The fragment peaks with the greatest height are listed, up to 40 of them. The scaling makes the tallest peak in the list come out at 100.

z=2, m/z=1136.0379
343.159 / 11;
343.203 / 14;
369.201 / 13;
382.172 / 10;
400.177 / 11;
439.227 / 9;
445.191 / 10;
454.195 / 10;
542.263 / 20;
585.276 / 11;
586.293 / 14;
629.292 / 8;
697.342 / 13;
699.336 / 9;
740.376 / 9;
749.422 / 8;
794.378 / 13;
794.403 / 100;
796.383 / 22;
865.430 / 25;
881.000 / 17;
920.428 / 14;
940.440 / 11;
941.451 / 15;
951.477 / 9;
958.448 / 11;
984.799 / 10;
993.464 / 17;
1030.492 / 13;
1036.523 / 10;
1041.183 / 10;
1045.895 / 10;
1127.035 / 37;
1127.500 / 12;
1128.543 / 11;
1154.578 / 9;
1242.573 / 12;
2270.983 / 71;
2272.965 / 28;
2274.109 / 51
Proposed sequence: QAAEAASESLATFEAPPPC(cam)PAR
Estimated probability: 0.90
Molecular formula: C97H151N27O34S
Theoretical neutral mass: 2270.0637 Da
Error: -1.1 ppm
Share of listed intensity explained: 41%
Bonds covered: 9 of 21
Protein match: ABC transporter, ATP-binding protein cydD (cydD, A0A0H3C5L2)
Location: 313-334
Taxon: Caulobacter vibrioides
Precursor neutral mass: 2270.061 Da
Ion assignments:
m/z 794.403: y7
m/z 1127.035: precursor-18(2+)
m/z 865.430: y8
m/z 542.263: b6
m/z 343.203: y3
m/z 697.342: y6
m/z 1242.573: y11
m/z 940.440: b10-18
m/z 343.159: internal-AAEA
m/z 400.177: b4
m/z 958.448: b10
m/z 454.195: b5-17
m/z 382.172: b4-18
m/z 629.292: b7

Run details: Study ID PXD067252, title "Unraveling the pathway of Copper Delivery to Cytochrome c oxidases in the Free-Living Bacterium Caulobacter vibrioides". Source organism: Caulobacter vibrioides NA1000. Washed cell pellets lysed by pressure disruption with 0.01% SDS; FASP with DTT/iodoacetamide and overnight trypsin digestion; nanoElute C18 25 cm nano-LC coupled to timsTOF Pro, DDA-PASEF, Mascot search. Sample details: strain: NA1000; material: whole cells. Protease used: trypsin. The mass spectrometer used for acquisition was timsTOF Pro.